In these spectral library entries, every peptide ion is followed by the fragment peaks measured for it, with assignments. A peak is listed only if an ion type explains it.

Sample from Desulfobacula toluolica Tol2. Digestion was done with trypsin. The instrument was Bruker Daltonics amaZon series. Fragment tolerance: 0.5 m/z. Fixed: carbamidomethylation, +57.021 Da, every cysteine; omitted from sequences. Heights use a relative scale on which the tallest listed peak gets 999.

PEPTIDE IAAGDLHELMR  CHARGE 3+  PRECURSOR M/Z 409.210
184.8	220	b2+
399.7	301	y6++
403.9	37	b8++
428.1	73	b5+
485.7	74	y8++
521.3	999	y9++
556.7	261	y10++
Estimated probability: 0.99

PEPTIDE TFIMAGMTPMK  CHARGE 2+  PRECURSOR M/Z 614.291
362.1	157	b3+
375.1	574	y3+
475.2	51	b4-H2O+
476.2	676	y4+
490.2	67	y9++
493.2	51	b4+
564.3	306	b5+
565.4	72	b5+ isotope
590.2	103	y5-NH3+
605.3	497	prec-H2O++
607.3	999	y5+
647.2	72	y6-NH3+
664.3	995	y6+
735.3	299	y7+
752.3	470	b7+
848.3	70	y8-H2O+
853.4	295	b8+
866.3	346	y8+
979.5	482	y9+
1081.4	52	b10+
Estimated probability: 0.99

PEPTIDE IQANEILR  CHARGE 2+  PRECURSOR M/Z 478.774
224.8	157	b2-NH3+
241.9	369	b2+
288.1	86	y2+
313.1	117	b3+
401.2	34	y3+
530.3	35	y4+
539.2	28	b5-NH3+
644.4	139	y5+
652.3	29	b6-NH3+
715.4	999	y6+
782.4	24	b7+
825.4	119	y7-H2O+
843.4	245	y7+
Estimated probability: 0.99

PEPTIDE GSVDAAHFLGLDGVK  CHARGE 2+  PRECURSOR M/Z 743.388
303.1	543	y3+
412.1	84	b5-H2O+
418.2	170	y4+
531.4	93	y5+
564.2	149	y11++
588.1	261	y6+
620.3	133	b7-H2O+
621.9	406	y12++
638.2	429	b7+
671.4	183	y13++
701.4	440	y7+
734.3	999	prec-H2O++
785.3	443	b8+
848.5	446	y8+
898.4	449	b9+
955.3	80	b10+
985.5	370	y9+
1056.6	100	y10+
1127.7	82	y11+
1183.7	478	b12+
1184.8	303	b12+ isotope
1339.6	121	b14+
Estimated probability: 0.99

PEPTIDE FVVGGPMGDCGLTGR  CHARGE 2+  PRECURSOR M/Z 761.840
231.9	98	y2+
246.9	94	b2+
333.1	207	y3+
346.1	78	b3+
375.1	33	a4+
403.2	26	b4+
432.2	40	a5+
460.1	76	b5+
503.3	87	y5+
561.1	139	y11++
589.2	383	y12++
638.8	999	y13++
663.3	296	y6+
688.3	202	b7+
745.2	107	b8+
752.8	325	prec-H2O++
778.3	94	y7+
835.4	310	y8+
860.4	241	b9+
1020.5	28	b10+
1045.3	22	y10-H2O+
1063.5	313	y10+
1120.6	82	y11+
1177.6	401	y12+
1190.6	43	b12+
1276.6	59	y13+
Estimated probability: 0.99